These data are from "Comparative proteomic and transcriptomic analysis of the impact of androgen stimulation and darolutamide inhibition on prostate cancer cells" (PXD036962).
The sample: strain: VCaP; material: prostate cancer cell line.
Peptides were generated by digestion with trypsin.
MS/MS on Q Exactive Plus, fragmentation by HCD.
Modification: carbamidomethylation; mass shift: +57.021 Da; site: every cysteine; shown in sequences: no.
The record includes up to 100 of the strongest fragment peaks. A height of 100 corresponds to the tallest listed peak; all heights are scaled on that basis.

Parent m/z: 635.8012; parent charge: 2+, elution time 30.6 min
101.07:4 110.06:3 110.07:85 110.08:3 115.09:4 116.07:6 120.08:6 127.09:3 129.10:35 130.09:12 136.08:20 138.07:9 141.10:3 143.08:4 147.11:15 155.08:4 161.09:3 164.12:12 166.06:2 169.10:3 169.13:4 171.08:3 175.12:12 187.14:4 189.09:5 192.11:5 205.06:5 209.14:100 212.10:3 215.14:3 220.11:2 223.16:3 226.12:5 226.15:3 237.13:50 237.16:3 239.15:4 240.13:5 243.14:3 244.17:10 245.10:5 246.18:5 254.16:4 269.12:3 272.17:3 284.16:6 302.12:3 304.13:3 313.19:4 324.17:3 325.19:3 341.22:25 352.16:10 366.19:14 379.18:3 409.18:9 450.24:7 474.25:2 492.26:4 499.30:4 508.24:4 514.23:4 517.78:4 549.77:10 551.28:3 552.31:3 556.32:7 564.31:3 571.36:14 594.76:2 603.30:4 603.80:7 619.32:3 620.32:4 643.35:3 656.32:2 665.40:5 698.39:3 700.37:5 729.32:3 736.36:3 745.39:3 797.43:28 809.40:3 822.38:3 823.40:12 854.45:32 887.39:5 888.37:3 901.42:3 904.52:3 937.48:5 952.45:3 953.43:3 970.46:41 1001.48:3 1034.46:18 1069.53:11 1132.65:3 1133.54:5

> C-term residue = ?
K, lysine.

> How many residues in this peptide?
Length: 11 residues.

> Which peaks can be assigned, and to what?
{"imm. H": 110.07, "imm. F": 120.08, "y1-H2O": 129.10, "y1-NH3": 130.09, "imm. Y": 136.08, "y1": 147.11, "a2": 209.14, "b2": 237.13, "b3-H2O": 366.19, "b7^2": 379.18, "y4-CH4SO": 450.24, "y4": 514.23, "y5-CH4SO": 551.28, "precursor-CH4SO^2": 603.80, "b6": 656.32, "y6": 729.32, "y7-CH4SO": 736.36, "y8-CH4SO": 823.40, "y8": 887.39, "y9-CH4SO": 970.46, "y9": 1034.46, "y10-CH4SO": 1069.53, "y10": 1133.54}

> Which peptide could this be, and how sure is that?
{"HVFSANTM(ox)GYK": "99%"}
Looks chimeric with: GGGPM(ox)GPGSGPNLR/2 at m/z 635.31, with y1 175.12, b4 269.12, y4 499.30, y5 556.32, y6 643.35, y7 700.37, y8 797.43, y9 854.45, y10 1001.48